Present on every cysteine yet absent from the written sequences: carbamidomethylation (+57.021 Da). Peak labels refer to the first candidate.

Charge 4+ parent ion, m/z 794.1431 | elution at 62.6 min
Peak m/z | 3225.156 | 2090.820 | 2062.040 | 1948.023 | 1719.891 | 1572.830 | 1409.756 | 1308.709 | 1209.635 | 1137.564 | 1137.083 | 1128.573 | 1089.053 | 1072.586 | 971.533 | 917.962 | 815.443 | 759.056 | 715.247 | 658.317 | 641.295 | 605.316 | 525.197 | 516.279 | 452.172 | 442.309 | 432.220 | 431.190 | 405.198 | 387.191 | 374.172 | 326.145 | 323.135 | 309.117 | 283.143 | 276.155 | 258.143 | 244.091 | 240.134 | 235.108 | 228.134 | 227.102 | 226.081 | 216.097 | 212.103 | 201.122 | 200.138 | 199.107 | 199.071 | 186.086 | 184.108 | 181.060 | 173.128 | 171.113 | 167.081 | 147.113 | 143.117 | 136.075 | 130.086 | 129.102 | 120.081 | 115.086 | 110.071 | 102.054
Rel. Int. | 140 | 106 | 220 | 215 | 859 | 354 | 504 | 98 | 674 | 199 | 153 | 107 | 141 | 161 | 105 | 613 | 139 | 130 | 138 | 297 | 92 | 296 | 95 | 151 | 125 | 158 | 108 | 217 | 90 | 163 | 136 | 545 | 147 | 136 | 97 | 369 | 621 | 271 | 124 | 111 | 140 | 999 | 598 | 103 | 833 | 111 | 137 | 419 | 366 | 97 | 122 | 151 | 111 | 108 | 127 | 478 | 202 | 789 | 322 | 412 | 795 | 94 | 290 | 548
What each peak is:
y1	147.113
y2	276.155
y3	405.198
y5	605.316
y7	815.443
y8	971.533
y9	1072.586
y10	1209.635
y11	1308.709
y12	1409.756
y13	1572.830
y14	1719.891
y15²⁺	917.962
y16	1948.023
y17	2062.040
y19²⁺	1137.083
b2	244.091
y1-H2O	129.102
y1-NH3	130.086
y2-H2O	258.143
y3-H2O	387.191
y19-NH3²⁺	1128.573
b2-H2O	226.081
b3-H2O	323.135
b4-H2O	452.172
a1	102.054
a2	216.097
internal-GI-CO	143.117
internal-GI	171.113
internal-TV-CO	173.128
internal-NP-CO	184.108
internal-PE-CO	199.107
internal-IN-CO	200.138
internal-TV	201.122
internal-NP	212.103
internal-PE	227.102
internal-IN	228.134
internal-NPN	326.145
internal-PEFG	431.190
internal-FGIN	432.220
internal-PEFGIN	658.317
imm(H)	110.071
imm(F)	120.081
imm(Y)	136.075
Possible sequences: {"ENPEFGINPNNIDFYTVHTRPISLEEK": "99%"}
Modifications: none
Molecular formula: C142H213N37O46
Calculated mass: 3172.5465 Da
Precursor error: -1.0 ppm
Backbone bonds with an ion: 17 of 26
Protein: Transcription elongation factor GreA (greA, A0AA87NKW6)
Precursor neutral mass: 3172.543 Da

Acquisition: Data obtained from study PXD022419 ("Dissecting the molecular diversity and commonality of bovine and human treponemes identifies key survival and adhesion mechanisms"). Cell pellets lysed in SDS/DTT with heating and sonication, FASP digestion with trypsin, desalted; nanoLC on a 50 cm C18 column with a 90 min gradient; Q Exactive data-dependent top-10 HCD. Recorded for this sample: material: cell pellet. The proteins had been digested by trypsin. Acquisition instrument: Q Exactive.